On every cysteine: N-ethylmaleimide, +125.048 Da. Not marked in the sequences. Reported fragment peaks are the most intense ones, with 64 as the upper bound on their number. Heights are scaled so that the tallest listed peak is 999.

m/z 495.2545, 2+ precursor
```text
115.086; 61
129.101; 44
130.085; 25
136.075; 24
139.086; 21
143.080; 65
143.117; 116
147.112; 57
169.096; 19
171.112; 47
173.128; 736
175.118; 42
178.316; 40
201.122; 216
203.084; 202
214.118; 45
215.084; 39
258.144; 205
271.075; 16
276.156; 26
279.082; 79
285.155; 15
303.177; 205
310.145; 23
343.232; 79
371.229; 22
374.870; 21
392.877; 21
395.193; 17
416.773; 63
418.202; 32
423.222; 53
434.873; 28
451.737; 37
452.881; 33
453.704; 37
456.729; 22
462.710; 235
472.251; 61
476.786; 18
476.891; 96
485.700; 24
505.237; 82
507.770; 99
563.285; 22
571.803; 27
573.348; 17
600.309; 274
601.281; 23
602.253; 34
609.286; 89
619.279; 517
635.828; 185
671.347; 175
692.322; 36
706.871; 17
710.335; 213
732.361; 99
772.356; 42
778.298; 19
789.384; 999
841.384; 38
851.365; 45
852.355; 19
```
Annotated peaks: 143.12 int LG-CO; 171.11 int LG; 173.13 a2; 175.12 y1; 201.12 b2; 258.14 b3; 285.16 int GIN; 303.18 y2; 310.15 y5 2+; 343.23 a4; 371.23 b4; 395.19 y7 2+; 418.20 y3; 451.74 y8 2+; 505.24 y4; 602.25 y5-NH3; 619.28 y5; 732.36 y6; 772.36 y7-NH3; 789.38 y7
Candidate: SLGINSDQR
Confidence: almost certain
PTMs: none
Formula: C39H68N14O16
Mass error: +0.7 ppm
Cleavages seen: 8 of 8
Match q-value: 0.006
Order taken from the database: none

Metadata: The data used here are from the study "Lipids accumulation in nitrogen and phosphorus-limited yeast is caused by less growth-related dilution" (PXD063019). Species in the dataset: Yarrowia lipolytica and Rhodotorula toruloides. Sample conditions: strain: IFO0880; material: cells; method: label-free data-dependent acquisition, Orbitrap Fusion Lumos. Digestion protease: trypsin. The experiment used HCD for fragmentation.